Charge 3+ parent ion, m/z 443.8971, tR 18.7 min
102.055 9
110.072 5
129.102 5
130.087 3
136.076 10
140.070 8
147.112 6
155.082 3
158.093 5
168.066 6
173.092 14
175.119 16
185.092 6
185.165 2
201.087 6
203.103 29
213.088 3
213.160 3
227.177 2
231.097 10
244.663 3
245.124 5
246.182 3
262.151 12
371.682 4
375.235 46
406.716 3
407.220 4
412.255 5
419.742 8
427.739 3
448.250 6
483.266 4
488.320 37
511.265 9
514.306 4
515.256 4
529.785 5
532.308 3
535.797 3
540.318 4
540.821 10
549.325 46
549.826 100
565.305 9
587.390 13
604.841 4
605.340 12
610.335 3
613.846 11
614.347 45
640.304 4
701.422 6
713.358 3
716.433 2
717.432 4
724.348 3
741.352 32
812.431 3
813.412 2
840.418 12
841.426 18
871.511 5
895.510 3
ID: AEAYGHGLEGVVK
Match probability: 90%
Mods: none
Chemical formula: C59H92N16O19
Calculated mass: 1328.6725 Da
Matched intensity: 14%
Backbone bonds with an ion: 7 of 12
Protein's organism: Akkermansia muciniphila
Measured neutral mass: 1328.669 Da
Order taken from the database: A1-E2, G7-V11
Ions assigned: 147.112 is y1; 246.182 is y2; 701.422 is y7; 419.742 is y8^2; 895.510 is y9; 448.250 is y9^2; 529.785 is y10^2; 565.305 is y11^2; 201.087 is b2; 129.102 is y1-18; 130.087 is y1-17; 173.092 is a2; 102.055 is E immonium; 110.072 is H immonium; 136.076 is Y immonium
Another precursor seems to contribute: TEARGPEVILSR, 3+, precursor 443.25. Ions: 175.119 is y1; 231.097 is b2; 262.151 is y2; 375.235 is y3; 488.320 is y4; 515.256 is b5; 587.390 is y5; 716.433 is y6; 741.352 is b7; 840.418 is b8

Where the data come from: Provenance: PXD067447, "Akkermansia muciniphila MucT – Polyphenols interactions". The sample comes from Akkermansia muciniphila ATCC BAA-835. Sample details: strain: MucT (ATCC BAA-835); material: cells; medium: basal medium; treatment: vehicle control; time: 12 h. Proteins were cut into peptides with trypsin. The peptide ions were fragmented by HCD; the mass spectrometer was Orbitrap Exploris 480.